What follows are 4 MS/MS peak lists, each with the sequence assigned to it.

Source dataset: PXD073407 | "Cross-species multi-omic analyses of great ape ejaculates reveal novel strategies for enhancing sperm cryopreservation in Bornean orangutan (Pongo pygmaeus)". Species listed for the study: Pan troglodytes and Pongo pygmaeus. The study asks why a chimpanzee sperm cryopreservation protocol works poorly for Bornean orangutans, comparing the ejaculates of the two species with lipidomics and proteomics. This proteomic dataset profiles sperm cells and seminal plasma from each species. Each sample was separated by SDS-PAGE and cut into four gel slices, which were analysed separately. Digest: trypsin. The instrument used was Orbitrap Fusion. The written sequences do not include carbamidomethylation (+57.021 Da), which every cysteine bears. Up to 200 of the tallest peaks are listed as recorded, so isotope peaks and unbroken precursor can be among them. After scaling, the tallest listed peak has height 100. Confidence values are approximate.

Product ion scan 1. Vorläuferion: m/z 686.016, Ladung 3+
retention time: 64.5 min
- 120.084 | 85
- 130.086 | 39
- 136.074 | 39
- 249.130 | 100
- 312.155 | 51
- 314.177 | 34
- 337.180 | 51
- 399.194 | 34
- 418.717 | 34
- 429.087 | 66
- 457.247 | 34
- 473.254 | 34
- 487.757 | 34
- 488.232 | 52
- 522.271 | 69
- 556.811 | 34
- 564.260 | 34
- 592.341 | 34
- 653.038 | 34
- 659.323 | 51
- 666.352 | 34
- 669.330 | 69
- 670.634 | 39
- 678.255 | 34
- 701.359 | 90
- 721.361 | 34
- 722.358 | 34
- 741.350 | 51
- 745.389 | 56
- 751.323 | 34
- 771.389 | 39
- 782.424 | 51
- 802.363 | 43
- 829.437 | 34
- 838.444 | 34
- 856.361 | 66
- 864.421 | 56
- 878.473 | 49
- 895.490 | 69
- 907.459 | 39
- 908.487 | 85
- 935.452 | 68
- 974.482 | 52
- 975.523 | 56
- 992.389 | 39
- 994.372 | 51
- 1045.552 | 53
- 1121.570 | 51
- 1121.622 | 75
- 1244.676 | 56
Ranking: {"RHPYFYAPELLFFAER": "probable, 90%"}
Bonds covered: 7 of 15; Observed mass: 2055.026 Da
Peak annotations:
120.08 → imm. F
136.07 → imm. Y
522.27 → y4+
669.33 → y5+
701.36 → b5+
782.42 → y6+
864.42 → b6+
878.47 → y7-NH3+
895.49 → y7+
907.46 → a7+
935.45 → b7+
1121.62 → y9+

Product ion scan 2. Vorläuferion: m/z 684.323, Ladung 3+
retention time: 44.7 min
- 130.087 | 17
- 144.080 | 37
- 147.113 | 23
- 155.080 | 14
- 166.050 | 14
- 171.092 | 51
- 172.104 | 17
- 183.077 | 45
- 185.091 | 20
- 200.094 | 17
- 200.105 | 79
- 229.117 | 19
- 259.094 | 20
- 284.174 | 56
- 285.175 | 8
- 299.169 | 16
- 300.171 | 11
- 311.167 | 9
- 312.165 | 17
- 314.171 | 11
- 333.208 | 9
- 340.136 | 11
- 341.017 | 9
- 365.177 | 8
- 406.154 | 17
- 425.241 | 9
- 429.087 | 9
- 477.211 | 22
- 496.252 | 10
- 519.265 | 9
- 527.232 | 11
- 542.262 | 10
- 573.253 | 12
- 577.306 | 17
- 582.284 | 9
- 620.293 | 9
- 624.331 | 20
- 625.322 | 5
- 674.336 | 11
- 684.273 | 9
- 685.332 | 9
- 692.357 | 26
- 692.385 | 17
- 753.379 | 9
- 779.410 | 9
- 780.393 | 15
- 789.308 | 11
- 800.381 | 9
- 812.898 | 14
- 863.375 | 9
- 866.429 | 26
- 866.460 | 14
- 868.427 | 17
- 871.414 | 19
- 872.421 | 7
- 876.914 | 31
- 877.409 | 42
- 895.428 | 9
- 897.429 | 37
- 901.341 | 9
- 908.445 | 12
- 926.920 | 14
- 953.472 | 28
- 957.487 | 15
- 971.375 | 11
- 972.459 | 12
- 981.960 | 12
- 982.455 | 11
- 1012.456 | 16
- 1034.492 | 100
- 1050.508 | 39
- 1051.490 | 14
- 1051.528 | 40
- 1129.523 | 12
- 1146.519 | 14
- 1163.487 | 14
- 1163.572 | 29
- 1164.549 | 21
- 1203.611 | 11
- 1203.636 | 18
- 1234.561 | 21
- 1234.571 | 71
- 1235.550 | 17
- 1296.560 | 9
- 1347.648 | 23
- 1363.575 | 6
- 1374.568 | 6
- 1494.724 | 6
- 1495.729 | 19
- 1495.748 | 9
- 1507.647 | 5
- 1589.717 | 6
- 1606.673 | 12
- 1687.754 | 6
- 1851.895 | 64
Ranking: {"AQVEEFLAEHGSEYQSVK": "secure, 99%"}
Bonds covered: 11 of 17; Protein match: Procollagen-lysine,2-oxoglutarate 5-dioxygenase 1 (PLOD1, A0A2I3TKB6); Observed mass: 2049.947 Da
Peak annotations:
130.09 → y1-NH3+
147.11 → y1+
183.08 → b2-NH3+
200.11 → b2+
299.17 → b3+
314.17 → int. LAE
333.21 → y3+
573.25 → y10-H2O++
624.33 → y5+
674.34 → y12++
753.38 → y6+
800.38 → b7-NH3+
871.41 → b8-NH3+
872.42 → b8-NH3+ iso1
876.91 → y15++
877.41 → y15++ iso1
897.43 → y8+
981.96 → y17-NH3++
982.46 → y17-NH3++ iso1
1034.49 → y9+
1146.52 → y10-NH3+
1234.57 → y11+
1347.65 → y12+
1494.72 → y13+
1851.90 → y16+

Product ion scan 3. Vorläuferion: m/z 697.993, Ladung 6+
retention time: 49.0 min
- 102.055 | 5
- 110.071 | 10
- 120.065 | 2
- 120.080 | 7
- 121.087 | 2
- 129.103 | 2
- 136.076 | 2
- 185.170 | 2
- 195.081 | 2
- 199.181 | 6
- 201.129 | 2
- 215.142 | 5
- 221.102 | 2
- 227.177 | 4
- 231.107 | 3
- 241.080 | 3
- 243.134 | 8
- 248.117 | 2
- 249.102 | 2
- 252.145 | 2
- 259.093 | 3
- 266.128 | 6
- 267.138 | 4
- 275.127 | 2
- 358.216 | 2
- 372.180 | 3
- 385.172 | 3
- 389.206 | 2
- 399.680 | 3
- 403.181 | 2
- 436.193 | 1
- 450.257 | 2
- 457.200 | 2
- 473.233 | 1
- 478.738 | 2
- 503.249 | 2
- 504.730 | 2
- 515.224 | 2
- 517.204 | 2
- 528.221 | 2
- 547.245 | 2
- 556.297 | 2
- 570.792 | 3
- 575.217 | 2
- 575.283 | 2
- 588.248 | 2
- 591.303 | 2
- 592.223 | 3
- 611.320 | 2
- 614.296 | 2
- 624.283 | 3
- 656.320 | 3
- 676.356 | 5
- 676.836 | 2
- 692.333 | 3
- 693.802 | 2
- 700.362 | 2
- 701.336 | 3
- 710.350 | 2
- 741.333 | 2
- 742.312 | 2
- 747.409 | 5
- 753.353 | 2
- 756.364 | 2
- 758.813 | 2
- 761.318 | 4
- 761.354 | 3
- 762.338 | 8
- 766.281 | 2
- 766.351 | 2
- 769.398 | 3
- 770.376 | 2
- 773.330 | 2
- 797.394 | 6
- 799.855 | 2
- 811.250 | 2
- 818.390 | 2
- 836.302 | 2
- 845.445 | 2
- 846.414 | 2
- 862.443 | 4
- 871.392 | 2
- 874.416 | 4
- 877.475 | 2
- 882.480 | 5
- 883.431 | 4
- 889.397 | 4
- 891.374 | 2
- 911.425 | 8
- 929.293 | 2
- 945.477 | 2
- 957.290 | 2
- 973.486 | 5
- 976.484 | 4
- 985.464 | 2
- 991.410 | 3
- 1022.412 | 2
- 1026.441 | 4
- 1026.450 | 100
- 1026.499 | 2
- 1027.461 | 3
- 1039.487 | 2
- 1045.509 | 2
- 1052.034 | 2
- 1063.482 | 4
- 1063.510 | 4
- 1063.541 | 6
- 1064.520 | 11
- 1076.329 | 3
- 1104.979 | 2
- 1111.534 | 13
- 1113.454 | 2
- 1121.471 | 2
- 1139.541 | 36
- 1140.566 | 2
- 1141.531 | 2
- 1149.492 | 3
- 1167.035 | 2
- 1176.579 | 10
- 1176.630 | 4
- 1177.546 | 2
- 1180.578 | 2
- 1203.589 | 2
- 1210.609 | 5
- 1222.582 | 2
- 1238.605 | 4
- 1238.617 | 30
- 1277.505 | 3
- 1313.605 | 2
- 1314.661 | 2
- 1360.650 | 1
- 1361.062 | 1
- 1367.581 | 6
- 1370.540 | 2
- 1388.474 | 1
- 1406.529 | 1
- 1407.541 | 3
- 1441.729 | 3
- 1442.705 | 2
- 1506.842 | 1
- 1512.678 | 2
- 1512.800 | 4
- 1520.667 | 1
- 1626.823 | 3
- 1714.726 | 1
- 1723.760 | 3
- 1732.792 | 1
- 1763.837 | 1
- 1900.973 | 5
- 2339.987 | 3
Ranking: {"HQHGSHGGLDIVIIEEEDDSDHHLAQHLSNDRNPLFT": "secure, 99%"}
Bonds covered: 21 of 36; Observed mass: 4181.914 Da
Peak annotations:
102.06 → y1-H2O+
110.07 → imm. H
120.07 → y1+
120.08 → imm. F
199.18 → int. II-CO
215.14 → int. IE-CO
227.18 → int. II
243.13 → int. IE
248.12 → b2-H2O+
249.10 → b2-NH3+
259.09 → int. EE
266.13 → b2+
267.14 → y2+
275.13 → int. HH
358.22 → int. PLF
372.18 → int. IEE
385.17 → b3-H2O+
399.68 → b8++
403.18 → b3+
504.73 → b10-H2O++
547.25 → b5+
591.30 → y5+
656.32 → b18+++
676.36 → b13++
701.34 → y18+++
741.33 → b7+
747.41 → y6+
862.44 → y7+
883.43 → a9+
911.43 → b9+
976.48 → y8+
1026.45 → b10+
1027.46 → b10+ iso1
1045.51 → y9-H2O+
1063.51 → y9+
1139.54 → b11+
1176.58 → y10+
1210.61 → a12+
1238.61 → b12+
1441.73 → y12+

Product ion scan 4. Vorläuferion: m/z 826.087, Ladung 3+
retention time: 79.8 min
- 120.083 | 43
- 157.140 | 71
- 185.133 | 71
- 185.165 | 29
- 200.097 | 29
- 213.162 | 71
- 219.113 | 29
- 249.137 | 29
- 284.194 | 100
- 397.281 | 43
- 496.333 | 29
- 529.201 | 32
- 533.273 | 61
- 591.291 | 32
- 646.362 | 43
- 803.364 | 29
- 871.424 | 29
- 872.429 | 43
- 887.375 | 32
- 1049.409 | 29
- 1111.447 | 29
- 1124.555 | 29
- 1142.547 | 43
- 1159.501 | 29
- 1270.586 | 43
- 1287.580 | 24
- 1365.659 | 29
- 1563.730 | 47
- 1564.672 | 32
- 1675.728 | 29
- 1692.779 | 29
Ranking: {"ALVLVAFAQYLQQCPFEDHVK": "probable, 90%"}
Bonds covered: 6 of 20; Observed mass: 2475.239 Da
Peak annotations:
120.08 → imm. F
284.19 → b3+
397.28 → b4+
529.20 → int. FEDH
533.27 → int. QYLQ
871.42 → y7+
1159.50 → y9+
1287.58 → y10+
1563.73 → y12+